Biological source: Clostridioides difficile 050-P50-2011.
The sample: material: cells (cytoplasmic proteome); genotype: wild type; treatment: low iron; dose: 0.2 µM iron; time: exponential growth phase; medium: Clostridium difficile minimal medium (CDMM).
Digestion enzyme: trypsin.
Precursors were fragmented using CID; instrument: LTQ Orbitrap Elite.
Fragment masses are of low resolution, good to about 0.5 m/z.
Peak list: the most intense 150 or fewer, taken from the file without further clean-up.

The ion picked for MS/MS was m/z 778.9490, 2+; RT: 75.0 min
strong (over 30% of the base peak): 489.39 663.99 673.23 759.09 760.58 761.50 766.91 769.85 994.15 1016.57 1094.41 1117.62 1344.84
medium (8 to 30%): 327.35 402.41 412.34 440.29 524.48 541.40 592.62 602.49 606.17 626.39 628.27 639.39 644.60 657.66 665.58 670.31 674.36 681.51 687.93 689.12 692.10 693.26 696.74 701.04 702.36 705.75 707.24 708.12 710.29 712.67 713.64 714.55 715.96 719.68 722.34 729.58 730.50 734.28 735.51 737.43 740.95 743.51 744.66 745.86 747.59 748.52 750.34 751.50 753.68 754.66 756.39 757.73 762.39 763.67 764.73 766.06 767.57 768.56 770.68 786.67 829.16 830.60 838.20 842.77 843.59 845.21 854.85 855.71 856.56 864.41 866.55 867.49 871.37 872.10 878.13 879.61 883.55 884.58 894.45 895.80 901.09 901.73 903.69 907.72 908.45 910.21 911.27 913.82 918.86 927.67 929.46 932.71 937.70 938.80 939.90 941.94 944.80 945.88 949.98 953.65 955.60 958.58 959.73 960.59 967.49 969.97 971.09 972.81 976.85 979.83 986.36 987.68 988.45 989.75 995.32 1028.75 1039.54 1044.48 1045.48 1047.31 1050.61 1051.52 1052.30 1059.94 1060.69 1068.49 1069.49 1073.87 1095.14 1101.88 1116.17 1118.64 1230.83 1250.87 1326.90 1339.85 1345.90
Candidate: IVNLTDDIALSLAAK [99%]
Modifications: none
Formula: C69H121N17O23
Precursor error: +0.8 ppm
Bond coverage: 11 of 14
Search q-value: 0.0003
Neutral mass: 1555.883 Da
Peak assignments: b3 = 327.35; y4 = 402.41; a4 = 412.34; b4 = 440.29; y5 = 489.39; b5-NH3 = 524.48; b5 = 541.40; y6 = 602.49; b6-NH3 = 639.39; y13²⁺ or y7 = 673.23; precursor-H2O²⁺ = 769.85; y8 = 786.67; b8-H2O = 866.55; b8 = 884.58; y9 = 901.73; b9 = 955.60; y10 = 1016.57; b10-H2O = 1050.61; b10-H2O+i = 1051.52; y11 = 1117.62; y11+i = 1118.64; y12 = 1230.83; b13 = 1339.85; y13 = 1344.84; y13+i = 1345.90